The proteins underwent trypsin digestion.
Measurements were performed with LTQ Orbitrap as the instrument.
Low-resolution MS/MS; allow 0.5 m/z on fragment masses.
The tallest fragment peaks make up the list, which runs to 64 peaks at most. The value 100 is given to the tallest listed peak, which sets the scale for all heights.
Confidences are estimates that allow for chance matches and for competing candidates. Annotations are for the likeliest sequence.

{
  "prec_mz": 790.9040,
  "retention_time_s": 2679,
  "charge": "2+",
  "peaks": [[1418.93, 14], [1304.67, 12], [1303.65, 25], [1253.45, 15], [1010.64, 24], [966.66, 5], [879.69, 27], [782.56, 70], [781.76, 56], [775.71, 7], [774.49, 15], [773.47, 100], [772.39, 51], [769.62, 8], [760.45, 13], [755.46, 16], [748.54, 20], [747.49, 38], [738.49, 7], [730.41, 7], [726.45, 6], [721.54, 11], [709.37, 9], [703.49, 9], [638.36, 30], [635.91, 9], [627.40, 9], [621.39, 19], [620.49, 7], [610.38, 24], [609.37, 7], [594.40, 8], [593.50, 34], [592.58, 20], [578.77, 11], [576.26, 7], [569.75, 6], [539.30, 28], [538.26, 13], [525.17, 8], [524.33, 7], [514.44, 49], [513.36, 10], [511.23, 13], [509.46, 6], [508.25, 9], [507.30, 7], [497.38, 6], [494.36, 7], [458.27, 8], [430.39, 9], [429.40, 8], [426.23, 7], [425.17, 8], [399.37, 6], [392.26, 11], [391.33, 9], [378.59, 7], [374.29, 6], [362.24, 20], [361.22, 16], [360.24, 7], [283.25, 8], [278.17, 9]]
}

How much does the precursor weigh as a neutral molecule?
1579.793 Da, obtained as 2 × (m/z − 1.00728).

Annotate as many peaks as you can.
- 278.17: y2
- 283.25: a2
- 425.17: b3
- 514.44: y9++
- 578.77: y10++
- 593.50: y5-NH3
- 594.40: y5-NH3 isotope
- 610.38: y5
- 635.91: y11++
- 709.37: y12++
- 721.54: y6-NH3
- 738.49: y6
- 772.39: b6
- 781.76: prec-H2O++
- 1010.64: y9-NH3 or b9-H2O
- 1303.65: b11
- 1304.67: b11 isotope

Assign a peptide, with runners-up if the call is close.
YFNEMSAQGLR[+6.0201]PR[+6.0201] (confidence 0.99)